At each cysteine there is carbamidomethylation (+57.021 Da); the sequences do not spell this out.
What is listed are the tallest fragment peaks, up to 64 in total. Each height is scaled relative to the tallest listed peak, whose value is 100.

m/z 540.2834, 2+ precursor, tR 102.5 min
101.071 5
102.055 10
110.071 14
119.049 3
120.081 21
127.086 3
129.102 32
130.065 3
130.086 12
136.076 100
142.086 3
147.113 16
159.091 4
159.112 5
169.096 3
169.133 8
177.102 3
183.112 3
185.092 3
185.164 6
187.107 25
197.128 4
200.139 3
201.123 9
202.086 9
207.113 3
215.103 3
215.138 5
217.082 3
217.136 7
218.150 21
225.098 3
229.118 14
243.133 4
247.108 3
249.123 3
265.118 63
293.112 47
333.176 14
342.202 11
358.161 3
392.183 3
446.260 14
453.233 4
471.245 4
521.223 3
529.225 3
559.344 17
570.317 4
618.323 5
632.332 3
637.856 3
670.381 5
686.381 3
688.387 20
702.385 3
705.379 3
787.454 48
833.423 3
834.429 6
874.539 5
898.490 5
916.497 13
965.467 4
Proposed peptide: YEVEILDAK
Est. probability: 99%
Mass error: -2.2 ppm | Explained intensity: 72% | Cleavages seen: 8 of 8 | Protein: Very-long-chain enoyl-CoA reductase (TECR, Q9NZ01) | Measured neutral mass: 1078.552 Da | Specificity: one end was not made by the enzyme
Matched peaks:
101.071 5 n/a
102.055 10 Imm-E
110.071 14 n/a
119.049 3 n/a
120.081 21 n/a
127.086 3 n/a
129.102 32 y1-H2O+
130.065 3 n/a
130.086 12 y1-NH3+
136.076 100 Imm-Y
142.086 3 n/a
147.113 16 y1+
159.091 4 n/a
159.112 5 n/a
169.096 3 n/a
169.133 8 n/a
177.102 3 n/a
183.112 3 n/a
185.092 3 n/a
185.164 6 n/a
187.107 25 n/a
197.128 4 n/a
200.139 3 y2-H2O+
201.123 9 y2-NH3+
202.086 9 n/a
207.113 3 n/a
215.103 3 n/a
215.138 5 int(EI-CO)
217.082 3 n/a
217.136 7 n/a
218.150 21 y2+
225.098 3 n/a
229.118 14 int(EV)
243.133 4 int(EI)
247.108 3 n/a
249.123 3 n/a
265.118 63 a2+
293.112 47 b2+
333.176 14 y3+
342.202 11 int(VEI)
358.161 3 int(EVE)
392.183 3 b3+
446.260 14 y4+
453.233 4 n/a
471.245 4 int(EVEI)
521.223 3 b4+
529.225 3 n/a
559.344 17 y5+
570.317 4 n/a
618.323 5 n/a
632.332 3 n/a
637.856 3 n/a
670.381 5 y6-H2O+
686.381 3 n/a
688.387 20 y6+
702.385 3 n/a
705.379 3 n/a
787.454 48 y7+
833.423 3 n/a
834.429 6 n/a
874.539 5 n/a
898.490 5 y8-H2O+
916.497 13 y8+
965.467 4 n/a

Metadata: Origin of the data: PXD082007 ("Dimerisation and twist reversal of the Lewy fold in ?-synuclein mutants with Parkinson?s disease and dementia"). The sample material stems from Homo sapiens. The sample: material: brain; extract: sarkosyl-insoluble fraction; method: label-free LC-MS/MS, Q Exactive Plus. Digestion protease: trypsin. The data were collected using HCD fragmentation.